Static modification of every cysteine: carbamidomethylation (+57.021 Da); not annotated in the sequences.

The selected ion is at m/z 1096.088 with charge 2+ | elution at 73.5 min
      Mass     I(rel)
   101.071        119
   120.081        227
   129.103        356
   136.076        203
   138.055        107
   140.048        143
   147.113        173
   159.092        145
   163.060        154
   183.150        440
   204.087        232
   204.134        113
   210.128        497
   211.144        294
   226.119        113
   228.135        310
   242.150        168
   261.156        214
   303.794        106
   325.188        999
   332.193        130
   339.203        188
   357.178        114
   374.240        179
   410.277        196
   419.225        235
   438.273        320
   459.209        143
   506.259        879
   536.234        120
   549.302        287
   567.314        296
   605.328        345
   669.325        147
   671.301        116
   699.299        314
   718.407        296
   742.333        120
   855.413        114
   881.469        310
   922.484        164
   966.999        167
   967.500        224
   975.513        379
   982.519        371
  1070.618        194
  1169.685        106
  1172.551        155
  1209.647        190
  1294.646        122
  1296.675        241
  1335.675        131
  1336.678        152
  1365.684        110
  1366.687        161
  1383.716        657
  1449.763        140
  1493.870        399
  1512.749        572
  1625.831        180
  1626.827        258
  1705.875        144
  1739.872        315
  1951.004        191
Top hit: GAIPLNLESSNITYLVSSANK
ID confidence: 0.99
Next best: none close
PTMs: none
Molecular formula: C96H159N25O33
Matched intensity: 67%
Bonds covered: 17 of 20
Protein: Alanine--glyoxylate aminotransferase (LOC116301113, A0A6P8IH56)
Protein positions: 223-243
Precursor neutral mass: 2190.161 Da
Cleavage: one end was not made by the enzyme
Order not fixed by the main ion series: G1-I3, N11-I12
Marked peaks:
ion	m/z
a2	101.07
y1-H2O	129.10
Y immonium	136.08
y1	147.11
int IP-CO	183.15
int IP	211.14
int LN	228.14
b3	242.15
y2	261.16
int PLN	325.19
y3	332.19
b4	339.20
int NLE	357.18
y4	419.23
int IPLN	438.27
y5	506.26
b6-NH3	549.30
int PLNLE	567.31
y6	605.33
y7	718.41
y8	881.47
y18-NH3++	967.00
y18-NH3++ iso1	967.50
y18++	975.51
b10	982.52
b12	1209.65
y12	1296.68
y13-H2O	1365.68
y13-NH3	1366.69
y13	1383.72
y14	1512.75
y15	1625.83
y15 iso1	1626.83
y16	1739.87

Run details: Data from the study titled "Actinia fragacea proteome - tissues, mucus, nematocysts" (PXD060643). Species of origin: Actinia fragacea. Conditions of this sample: extract: SDT buffer protein extract, trypsin digest. Cleaved with trypsin. Recorded with HCD fragmentation (instrument: Q Exactive HF).